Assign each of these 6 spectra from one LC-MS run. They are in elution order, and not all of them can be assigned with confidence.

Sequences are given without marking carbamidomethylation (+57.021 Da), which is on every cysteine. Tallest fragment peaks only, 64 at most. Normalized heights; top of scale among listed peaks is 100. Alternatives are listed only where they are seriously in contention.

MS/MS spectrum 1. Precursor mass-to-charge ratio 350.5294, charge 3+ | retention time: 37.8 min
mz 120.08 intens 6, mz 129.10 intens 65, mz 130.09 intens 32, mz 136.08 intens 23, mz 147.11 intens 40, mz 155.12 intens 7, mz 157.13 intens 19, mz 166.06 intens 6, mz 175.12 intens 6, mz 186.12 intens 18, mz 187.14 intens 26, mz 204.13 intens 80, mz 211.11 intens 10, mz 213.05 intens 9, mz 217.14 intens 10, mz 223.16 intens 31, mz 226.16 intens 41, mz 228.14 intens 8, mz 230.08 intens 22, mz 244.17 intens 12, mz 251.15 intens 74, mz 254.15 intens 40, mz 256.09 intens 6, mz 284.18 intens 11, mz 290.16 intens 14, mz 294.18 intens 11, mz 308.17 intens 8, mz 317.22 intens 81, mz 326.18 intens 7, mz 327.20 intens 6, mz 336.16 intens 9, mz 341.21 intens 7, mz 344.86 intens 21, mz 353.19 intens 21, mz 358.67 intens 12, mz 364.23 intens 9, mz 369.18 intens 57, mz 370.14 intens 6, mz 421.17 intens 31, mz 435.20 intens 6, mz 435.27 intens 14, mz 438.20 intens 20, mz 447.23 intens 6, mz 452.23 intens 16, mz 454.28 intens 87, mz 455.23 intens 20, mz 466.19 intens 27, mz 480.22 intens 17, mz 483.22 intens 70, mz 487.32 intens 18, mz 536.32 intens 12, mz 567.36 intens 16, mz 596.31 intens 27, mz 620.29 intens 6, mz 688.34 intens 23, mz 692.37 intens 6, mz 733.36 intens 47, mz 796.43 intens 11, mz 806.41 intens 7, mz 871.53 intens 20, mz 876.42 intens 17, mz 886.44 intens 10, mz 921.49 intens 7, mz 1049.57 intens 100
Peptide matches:
1. [Delta:H(2)C(2)]-LNDNLHLGK, very likely, 90%
Assigned peaks:
147.11  y_1
204.13  y_2
317.22  y_3
454.28  y_4
567.36  y_5
284.18  y_5 2+
341.21  y_6 2+
796.43  y_7
254.15  b_2
369.18  b_3
483.22  b_4
596.31  b_5
733.36  b_6
129.10  y_1-H2O
130.09  y_1-NH3
186.12  y_2-H2O
447.23  y_8-NH3 2+
466.19  b_4-NH3
358.67  b_6-NH3 2+
886.44  b_8-NH3
226.16  a_2
455.23  a_4
344.86  prec-NH3 3+
1049.57  prec
223.16  internal LH-CO
228.14  internal NL
230.08  internal ND
251.15  internal LH
308.17  internal HLG
364.23  internal LHL
480.22  internal DNLH

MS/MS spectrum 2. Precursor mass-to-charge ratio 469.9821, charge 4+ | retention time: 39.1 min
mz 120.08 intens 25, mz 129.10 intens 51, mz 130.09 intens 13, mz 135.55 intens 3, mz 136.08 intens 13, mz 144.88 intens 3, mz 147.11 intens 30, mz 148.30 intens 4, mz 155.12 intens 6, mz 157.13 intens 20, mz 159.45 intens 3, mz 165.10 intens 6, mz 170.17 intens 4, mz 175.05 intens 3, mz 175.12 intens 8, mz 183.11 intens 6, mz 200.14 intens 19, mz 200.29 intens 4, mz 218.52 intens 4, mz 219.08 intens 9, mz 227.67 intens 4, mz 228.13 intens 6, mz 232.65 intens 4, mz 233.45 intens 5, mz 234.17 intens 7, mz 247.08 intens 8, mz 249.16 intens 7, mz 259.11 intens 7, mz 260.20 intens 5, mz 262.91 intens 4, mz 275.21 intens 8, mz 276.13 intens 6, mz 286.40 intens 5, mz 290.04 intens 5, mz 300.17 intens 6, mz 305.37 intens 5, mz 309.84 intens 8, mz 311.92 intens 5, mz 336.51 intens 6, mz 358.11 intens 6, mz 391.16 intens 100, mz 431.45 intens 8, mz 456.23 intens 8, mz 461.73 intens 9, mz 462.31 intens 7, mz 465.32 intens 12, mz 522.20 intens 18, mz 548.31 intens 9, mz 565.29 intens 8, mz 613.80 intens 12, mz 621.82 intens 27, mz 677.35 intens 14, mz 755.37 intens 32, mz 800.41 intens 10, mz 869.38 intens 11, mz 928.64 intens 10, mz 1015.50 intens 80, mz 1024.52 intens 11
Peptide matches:
1. FQDMLNISQHQ[Deamidated]CVKK, likely, 80%
2. FQDMLNISQ[Deamidated]HQCVKK, long shot, 10%
Localization is not certain.
Assigned peaks (best match):
147.11  y_1
275.21  y_2
800.41  y_6
1015.50  y_8
621.82  y_10 2+
276.13  b_2
391.16  b_3
522.20  b_4
129.10  y_1-H2O
130.09  y_1-NH3
456.23  y_7-NH3 2+
259.11  b_2-NH3
200.14  internal LN-CO
219.08  internal DM-CO
228.13  internal LN
247.08  internal DM

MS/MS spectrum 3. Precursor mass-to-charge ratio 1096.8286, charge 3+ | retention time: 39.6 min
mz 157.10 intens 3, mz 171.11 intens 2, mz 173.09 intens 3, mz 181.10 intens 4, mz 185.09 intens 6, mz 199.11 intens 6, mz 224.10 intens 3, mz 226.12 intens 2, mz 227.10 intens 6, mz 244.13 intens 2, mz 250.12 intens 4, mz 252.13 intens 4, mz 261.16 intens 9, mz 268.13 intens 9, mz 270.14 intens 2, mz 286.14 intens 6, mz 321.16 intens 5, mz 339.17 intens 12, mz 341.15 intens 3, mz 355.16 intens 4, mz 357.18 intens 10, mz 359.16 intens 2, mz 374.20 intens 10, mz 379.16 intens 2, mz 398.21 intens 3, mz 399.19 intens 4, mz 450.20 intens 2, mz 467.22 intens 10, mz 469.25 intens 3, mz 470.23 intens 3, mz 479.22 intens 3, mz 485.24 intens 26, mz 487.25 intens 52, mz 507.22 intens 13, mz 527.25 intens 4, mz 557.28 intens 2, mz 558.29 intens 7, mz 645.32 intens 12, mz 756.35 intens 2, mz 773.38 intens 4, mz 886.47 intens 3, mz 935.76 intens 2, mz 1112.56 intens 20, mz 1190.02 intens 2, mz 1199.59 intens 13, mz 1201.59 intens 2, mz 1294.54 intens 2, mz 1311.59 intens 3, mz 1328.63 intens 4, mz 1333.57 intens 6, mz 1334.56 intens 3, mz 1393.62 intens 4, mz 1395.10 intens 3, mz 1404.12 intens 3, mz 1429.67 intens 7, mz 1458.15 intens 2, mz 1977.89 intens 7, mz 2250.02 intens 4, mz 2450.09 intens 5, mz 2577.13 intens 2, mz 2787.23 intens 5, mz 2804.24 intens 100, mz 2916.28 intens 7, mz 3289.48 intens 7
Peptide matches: no confident match

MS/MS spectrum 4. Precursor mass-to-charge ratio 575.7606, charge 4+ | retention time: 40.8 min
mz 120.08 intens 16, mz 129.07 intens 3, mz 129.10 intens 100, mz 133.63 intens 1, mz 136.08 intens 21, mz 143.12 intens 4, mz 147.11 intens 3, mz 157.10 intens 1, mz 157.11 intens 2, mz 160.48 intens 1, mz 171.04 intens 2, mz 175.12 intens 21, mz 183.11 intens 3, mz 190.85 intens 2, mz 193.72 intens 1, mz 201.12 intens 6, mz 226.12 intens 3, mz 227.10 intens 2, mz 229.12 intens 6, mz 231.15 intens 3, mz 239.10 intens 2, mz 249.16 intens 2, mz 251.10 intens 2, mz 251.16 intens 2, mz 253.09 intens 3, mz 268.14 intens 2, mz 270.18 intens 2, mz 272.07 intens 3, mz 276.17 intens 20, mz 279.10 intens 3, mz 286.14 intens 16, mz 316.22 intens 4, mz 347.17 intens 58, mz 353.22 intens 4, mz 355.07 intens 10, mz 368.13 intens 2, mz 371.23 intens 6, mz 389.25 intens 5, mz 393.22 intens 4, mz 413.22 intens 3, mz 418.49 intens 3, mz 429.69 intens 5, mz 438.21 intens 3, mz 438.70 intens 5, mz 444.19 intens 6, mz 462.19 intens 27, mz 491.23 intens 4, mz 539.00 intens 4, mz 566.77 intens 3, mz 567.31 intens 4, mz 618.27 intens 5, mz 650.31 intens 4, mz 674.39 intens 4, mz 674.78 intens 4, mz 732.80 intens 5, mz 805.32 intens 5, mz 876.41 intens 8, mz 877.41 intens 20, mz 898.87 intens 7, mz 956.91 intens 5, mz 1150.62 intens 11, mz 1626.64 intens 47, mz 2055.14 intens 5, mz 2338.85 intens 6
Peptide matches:
1. FKIDGIYDDHDYNKNN[Deamidated]GDR, near certain, 98%
Assigned peaks:
175.12  y_1
347.17  y_3
462.19  y_4
491.23  y_8 2+
674.78  y_11 2+
1626.64  y_13
898.87  y_15 2+
539.00  y_18 4+
276.17  b_2
389.25  b_3
674.39  b_6
157.11  y_1-H2O
444.19  y_4-H2O
201.12  internal ID-CO
229.12  internal ID
251.10  internal YD-CO
253.09  internal DH
279.10  internal YD
286.14  internal IDG
120.08  imm. F
136.08  imm. Y

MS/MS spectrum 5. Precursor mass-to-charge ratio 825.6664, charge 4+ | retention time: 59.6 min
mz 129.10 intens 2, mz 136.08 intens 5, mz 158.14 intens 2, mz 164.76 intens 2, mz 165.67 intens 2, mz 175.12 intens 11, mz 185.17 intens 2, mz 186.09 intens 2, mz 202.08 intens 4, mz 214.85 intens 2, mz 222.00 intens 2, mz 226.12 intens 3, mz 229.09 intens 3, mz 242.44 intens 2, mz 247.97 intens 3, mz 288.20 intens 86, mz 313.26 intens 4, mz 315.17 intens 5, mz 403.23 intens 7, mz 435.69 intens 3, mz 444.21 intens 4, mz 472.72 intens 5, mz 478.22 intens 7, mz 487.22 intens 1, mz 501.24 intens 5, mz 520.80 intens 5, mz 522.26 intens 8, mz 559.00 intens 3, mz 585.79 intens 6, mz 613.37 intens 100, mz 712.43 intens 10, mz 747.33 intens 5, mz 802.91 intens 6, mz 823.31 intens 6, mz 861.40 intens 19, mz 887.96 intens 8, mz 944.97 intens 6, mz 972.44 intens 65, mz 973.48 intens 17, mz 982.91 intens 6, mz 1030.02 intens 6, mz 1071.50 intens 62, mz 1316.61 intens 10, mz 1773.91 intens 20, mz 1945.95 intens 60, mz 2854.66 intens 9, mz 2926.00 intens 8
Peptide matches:
1. NNDKVTDGQVVAIGNGIYDENN[Deamidated]QKVPIDLR, long shot, 25%
2. NNDKVTDGQVVAIGN[Deamidated]GIYDENNQKVPIDLR, long shot, 25%
3. NNDKVTDGQVVAIGNGIYDEN[Deamidated]NQKVPIDLR, long shot, 25%
4. NNDKVTDGQVVAIGNGIYDENNQ[Deamidated]KVPIDLR, long shot, 10%
Localization is not certain.
Assigned peaks (best match):
175.12  y_1
288.20  y_2
403.23  y_3
613.37  y_5
712.43  y_6
802.91  y_13 2+
887.96  y_15 2+
944.97  y_16 2+
1945.95  y_17
973.48  y_17 2+
1030.02  y_18 2+
229.09  b_2
972.44  b_9
1071.50  b_10
585.79  b_11 2+
478.22  b_9-NH3 2+
186.09  internal GQ
136.08  imm. Y

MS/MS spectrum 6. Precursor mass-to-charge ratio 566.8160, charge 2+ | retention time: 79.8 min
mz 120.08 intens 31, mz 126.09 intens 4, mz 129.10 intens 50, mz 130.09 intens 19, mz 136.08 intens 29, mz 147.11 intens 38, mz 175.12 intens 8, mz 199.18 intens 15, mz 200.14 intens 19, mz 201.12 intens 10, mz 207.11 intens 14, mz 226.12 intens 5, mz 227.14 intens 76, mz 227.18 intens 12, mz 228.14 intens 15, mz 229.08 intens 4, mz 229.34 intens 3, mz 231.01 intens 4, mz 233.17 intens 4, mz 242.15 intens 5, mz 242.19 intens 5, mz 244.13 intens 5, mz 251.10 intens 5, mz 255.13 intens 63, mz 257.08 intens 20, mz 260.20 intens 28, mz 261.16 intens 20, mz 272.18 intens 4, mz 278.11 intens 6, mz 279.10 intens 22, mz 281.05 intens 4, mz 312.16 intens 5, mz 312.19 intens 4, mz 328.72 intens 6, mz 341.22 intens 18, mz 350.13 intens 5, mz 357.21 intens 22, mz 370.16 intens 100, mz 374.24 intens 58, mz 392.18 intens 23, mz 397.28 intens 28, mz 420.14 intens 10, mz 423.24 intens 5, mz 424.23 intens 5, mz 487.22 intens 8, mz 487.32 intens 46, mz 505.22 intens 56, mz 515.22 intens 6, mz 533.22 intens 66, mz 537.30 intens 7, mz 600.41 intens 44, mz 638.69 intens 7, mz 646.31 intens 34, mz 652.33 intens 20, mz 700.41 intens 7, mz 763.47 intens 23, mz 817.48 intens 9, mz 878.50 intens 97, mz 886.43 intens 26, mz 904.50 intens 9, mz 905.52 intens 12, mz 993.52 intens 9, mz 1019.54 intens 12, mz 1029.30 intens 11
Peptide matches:
1. [Delta:H(2)C(2)]-IDDYLINLK, very likely, 90%
Assigned peaks:
147.11  y_1
260.20  y_2
374.24  y_3
487.32  y_4
600.41  y_5
763.47  y_6
878.50  y_7
993.52  y_8
255.13  b_2
370.16  b_3
533.22  b_4
646.31  b_5
129.10  y_1-H2O
130.09  y_1-NH3
242.19  y_2-H2O
357.21  y_3-NH3
515.22  b_4-H2O
227.14  a_2
199.18  internal LI-CO
200.14  internal IN-CO
227.18  internal LI
228.14  internal IN
251.10  internal DY-CO
279.10  internal DY
341.22  internal LIN
392.18  internal DYL
136.08  imm. Y

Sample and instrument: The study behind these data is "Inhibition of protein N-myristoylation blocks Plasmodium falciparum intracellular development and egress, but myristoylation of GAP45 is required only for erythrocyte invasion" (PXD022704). The sample was prepared from Plasmodium falciparum 3D7. The study tests how inhibiting N-myristoyltransferase with IMP-1002 during schizogony affects protein myristoylation in synchronized blood-stage Plasmodium falciparum. Parasites were metabolically labelled with the myristic acid analogue YnMyr for 11 hours (34 to 45 hours post-invasion) in the presence of IMP-1002 or DMSO. Labelled proteins were click-tagged, enriched on neutravidin and quantified label-free, with 3 biological replicates each injected 3 times. Conditions of this sample: strain: 3D7; material: schizont-stage parasites (saponin-lysed infected erythrocytes); treatment: vehicle (DMSO); time: 11 hours labelling, 34 to 45 hours post-invasion; medium: RPMI 1640 with Albumax II; extract: YnMyr-labelled proteins, neutravidin enriched. Protease used: trypsin. Measured on Q Exactive.